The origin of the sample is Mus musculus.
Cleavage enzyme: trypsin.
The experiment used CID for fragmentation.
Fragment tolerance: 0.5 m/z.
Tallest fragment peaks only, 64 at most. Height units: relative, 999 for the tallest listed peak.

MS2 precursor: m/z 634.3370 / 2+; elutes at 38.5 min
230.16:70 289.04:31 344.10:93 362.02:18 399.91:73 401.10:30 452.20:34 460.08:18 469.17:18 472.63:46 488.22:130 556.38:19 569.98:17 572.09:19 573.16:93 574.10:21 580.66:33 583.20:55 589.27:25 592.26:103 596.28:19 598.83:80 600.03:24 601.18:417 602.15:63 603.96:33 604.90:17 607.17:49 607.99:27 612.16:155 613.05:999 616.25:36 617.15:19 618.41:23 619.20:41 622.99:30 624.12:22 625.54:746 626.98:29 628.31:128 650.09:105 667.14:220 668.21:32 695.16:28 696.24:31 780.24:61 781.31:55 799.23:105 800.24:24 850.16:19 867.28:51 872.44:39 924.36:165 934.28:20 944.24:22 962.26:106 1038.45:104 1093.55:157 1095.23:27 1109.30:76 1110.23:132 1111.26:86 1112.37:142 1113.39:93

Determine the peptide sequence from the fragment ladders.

With a charge of 2+, the precursor at m/z 634.3370 amounts to 1266.659 Da as a neutral molecule.

The y series is read from the C-terminus and starts from water plus a proton (19.018):
y 469.17: +450.15 = residues left unassigned
y 667.14: +197.97 = possibly P + T, or V + V (order not shown)
y 780.24: +113.10 = L/I
y 867.28: +87.04 = S
y 924.36: +57.08 = G
Step from the final y ion to the whole peptide (MH+): 343.31 = N with the terminal +229.16

b ions, from the N-terminus, starting at a proton (1.007):
b1 344.10: +343.09 = N with the terminal +229.16
b3 488.22: +144.12 = possibly G + S (order not shown)
b4 601.18: +112.96 = L/I
b6 799.23: +198.05 = possibly P + T, or V + V (order not shown)
b7 962.26: +163.03 = Y
b8 1093.55: +131.29 = M
The gap from the last b ion to the whole peptide (MH+, less water) is 156.11, which corresponds to R

The steps fix [TMT6plex]-NGSL<198.05>YMR, where a mass stands for residues that they leave open. Read L as L or I.

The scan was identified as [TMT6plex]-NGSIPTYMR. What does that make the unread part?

PT weighs 198.100, for the gap of 198.05.
Whole peptide: calculated 1266.659 Da, measured 1266.659.

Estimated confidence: almost certain
Interpreted peaks: 289.04 is y2-NH3 | 344.10 is b1 | 452.20 is y3-NH3 | 469.17 is y3 | 488.22 is b3 | 573.16 is a4 | 583.20 is b4-H2O | 601.18 is b4 | 602.15 is b4 iso1 | 625.54 is parent-H2O²⁺ | 650.09 is y5-NH3 | 667.14 is y5 | 668.21 is y5 iso1 | 780.24 is y6 | 799.23 is b6 | 800.24 is b6 iso1 | 867.28 is y7 | 924.36 is y8 | 944.24 is b7-H2O | 962.26 is b7 | 1093.55 is b8